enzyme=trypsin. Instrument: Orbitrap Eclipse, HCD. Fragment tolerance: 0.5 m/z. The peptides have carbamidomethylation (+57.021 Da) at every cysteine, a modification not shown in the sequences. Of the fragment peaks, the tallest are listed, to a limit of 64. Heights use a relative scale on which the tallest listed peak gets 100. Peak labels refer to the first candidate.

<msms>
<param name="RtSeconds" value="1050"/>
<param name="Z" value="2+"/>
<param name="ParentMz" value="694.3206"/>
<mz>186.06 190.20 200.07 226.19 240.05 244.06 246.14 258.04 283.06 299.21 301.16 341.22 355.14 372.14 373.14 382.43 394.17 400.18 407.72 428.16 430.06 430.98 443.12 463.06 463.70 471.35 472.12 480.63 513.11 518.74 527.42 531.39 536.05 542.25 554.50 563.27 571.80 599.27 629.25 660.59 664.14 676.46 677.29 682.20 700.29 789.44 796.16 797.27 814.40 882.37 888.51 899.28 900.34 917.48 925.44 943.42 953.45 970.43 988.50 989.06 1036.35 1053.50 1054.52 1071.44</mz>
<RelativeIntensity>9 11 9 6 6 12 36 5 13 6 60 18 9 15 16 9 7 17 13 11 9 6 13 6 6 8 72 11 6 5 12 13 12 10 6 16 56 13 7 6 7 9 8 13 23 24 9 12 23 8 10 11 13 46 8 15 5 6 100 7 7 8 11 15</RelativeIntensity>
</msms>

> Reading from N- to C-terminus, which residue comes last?
Lysine [K].

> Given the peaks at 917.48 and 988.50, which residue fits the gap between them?
The residue matching the gap of 71.02 is alanine (A), residue mass 71.04.

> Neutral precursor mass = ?
In daltons, 1386.627, from (m/z − 1.00728) × 2.

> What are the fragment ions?
mz,ion
373.14,y3 +PEK
531.39,y5 +TG
789.44,y7 +EE
917.48,y8 +Q
988.50,y9 +A
301.16,b3 +DGQ
400.18,b4 +V
471.35,b5 +A
599.27,b6 +Q
970.43,y9-18
283.06,b3-18
372.14,a4

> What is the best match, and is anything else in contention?
- DGQVAQEETGPEK (confidence 99%)

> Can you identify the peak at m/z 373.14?
m/z 373.14 is identified as y3, representing the last 3 residues (PEK), charge 1+.

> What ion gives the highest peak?
m/z 988.50 is identified as y9, representing the last 9 residues (AQEETGPEK), charge 1+.

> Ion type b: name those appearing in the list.
b3, b4, b5 and b6.

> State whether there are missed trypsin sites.
No missed cleavages.